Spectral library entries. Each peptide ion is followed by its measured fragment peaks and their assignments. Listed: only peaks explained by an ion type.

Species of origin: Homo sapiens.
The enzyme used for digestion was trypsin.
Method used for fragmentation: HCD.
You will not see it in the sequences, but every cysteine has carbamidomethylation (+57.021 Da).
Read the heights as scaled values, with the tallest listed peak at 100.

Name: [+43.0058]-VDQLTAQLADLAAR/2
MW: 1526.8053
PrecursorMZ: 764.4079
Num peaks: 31
214.153 2 int. QL-CO
215.137 2 int. LT
230.113 9 a_2
242.149 4 int. QL
244.092 28 int. DQ
246.156 12 y_2
258.107 17 b_2
317.192 13 y_3
357.177 6 int. DQL
386.166 40 b_3
430.276 21 y_4
458.221 3 int. DQLT
471.253 3 a_4
499.250 23 b_4
545.303 18 y_5
582.287 15 b_5-H2O
616.340 33 y_6
626.853 3 y_12-H2O++
653.323 14 b_6-H2O
684.365 3 y_13-H2O++
729.424 29 y_7
839.472 4 y_8-H2O
840.456 7 y_8-NH3
857.481 41 y_8
912.474 7 b_8
928.519 51 y_9
1012.541 5 y_10-NH3
1029.566 100 y_10
1124.641 3 y_11-H2O
1142.651 27 y_11
1385.731 6 y_13
Confidence: 99%

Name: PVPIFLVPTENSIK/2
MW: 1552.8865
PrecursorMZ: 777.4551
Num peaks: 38
120.082 2 imm. F
129.103 3 y_1-H2O
130.087 2 y_1-NH3
147.113 4 y_1
169.134 34 a_2
183.150 54 int. PI-CO
197.129 22 b_2
211.145 38 int. PI
233.165 4 int. IF-CO
261.160 10 int. IF
294.182 6 b_3
328.151 2 int. PTE
358.214 39 int. PIF
360.229 3 int. FLV
374.245 2 int. IFL
379.274 2 a_4
407.267 4 b_4
442.198 3 int. PTEN
444.246 2 y_8++
457.280 3 int. VPIF
461.272 4 y_4
471.298 35 int. PIFL
526.341 2 a_5
529.226 3 int. PTENS
554.338 3 b_5
570.366 20 int. PIFLV
590.318 2 y_5
642.314 1 int. PTENSI
667.420 5 b_6
679.392 11 y_12++
691.367 2 y_6
770.409 5 y_7-H2O
771.393 3 y_7-NH3
788.417 100 y_7
887.485 28 y_8
1000.569 19 y_9
1147.640 35 y_10
1357.777 14 y_12
Confidence: 99%

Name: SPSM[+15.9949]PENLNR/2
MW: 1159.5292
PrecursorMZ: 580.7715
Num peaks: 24
157.097 16 a_2
175.119 10 y_1
185.092 13 b_2
235.074 6 int. SM[+15.9949]
254.114 9 b_3-H2O
272.124 9 b_3
289.162 3 y_2
355.163 4 b_4-CH4SO
371.696 8 y_6++
401.149 11 b_4-H2O
413.213 3 y_7-CH4SO++
419.159 13 b_4
445.212 5 y_7++
505.256 7 y_9-CH4SO++
516.289 8 y_4
537.257 14 y_9++
548.773 22 prec-CH4SO++
645.333 4 y_5
725.360 3 y_6-NH3
742.384 100 y_6
825.419 5 y_7-CH4SO
889.419 7 y_7
912.457 11 y_8-CH4SO
976.452 16 y_8
Confidence: 99%

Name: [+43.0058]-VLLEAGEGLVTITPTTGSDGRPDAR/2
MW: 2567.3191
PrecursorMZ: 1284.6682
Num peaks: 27
246.155 100 y_2
256.164 4 b_2
369.248 4 b_3
458.235 6 y_4
498.291 6 b_4
569.328 5 b_5
626.347 3 b_6
653.347 2 y_6-H2O
671.356 48 y_6
755.392 3 b_7
812.410 8 b_8
907.469 16 y_18++
925.495 8 b_9
1024.560 6 b_10
1036.024 9 y_21++
1211.562 2 y_12-H2O
1212.555 6 y_12-NH3
1220.687 5 b_12-H2O
1229.581 4 y_12
1276.159 98 prec-NH3++
1313.596 5 y_13-NH3
1330.623 4 y_13
1527.723 3 y_15-NH3
1544.764 3 y_15
1626.790 2 y_16-NH3
2306.135 5 b_23-NH3
2323.162 24 b_23
Confidence: 99%